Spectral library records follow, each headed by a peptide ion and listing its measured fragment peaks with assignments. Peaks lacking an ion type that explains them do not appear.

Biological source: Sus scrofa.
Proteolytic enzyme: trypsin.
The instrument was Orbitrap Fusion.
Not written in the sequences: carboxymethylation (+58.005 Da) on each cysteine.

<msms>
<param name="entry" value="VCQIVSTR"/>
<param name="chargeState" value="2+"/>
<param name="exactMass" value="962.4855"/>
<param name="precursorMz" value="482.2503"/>
<Mz>101.071 175.119 233.096 261.091 343.204 363.200 389.151 462.269 575.354 703.414 864.430</Mz>
<RelativeIntensity>31 45 94 36 37 52 31 100 84 99 48</RelativeIntensity>
<annotation>"Q immonium" "y1" "a2" "b2" "y6-18(2+)" "y3" "b3" "y4" "y5" "y6" "y7"</annotation>
</msms>
Probability: 0.99

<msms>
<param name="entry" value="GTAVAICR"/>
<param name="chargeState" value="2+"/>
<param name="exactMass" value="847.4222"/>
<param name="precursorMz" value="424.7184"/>
<Mz>131.081 141.066 143.118 159.076 171.113 175.119 212.103 319.107 336.134 449.218 520.255 619.323 690.360</Mz>
<RelativeIntensity>12 18 15 9 6 12 45 7 10 26 100 37 29</RelativeIntensity>
<annotation>"a2" "b2-18" "internal-AV-28" "b2" "internal-AV" "y1" "b3-18" "y2-17" "y2" "y3" "y4" "y5" "y6"</annotation>
</msms>
Probability: 0.99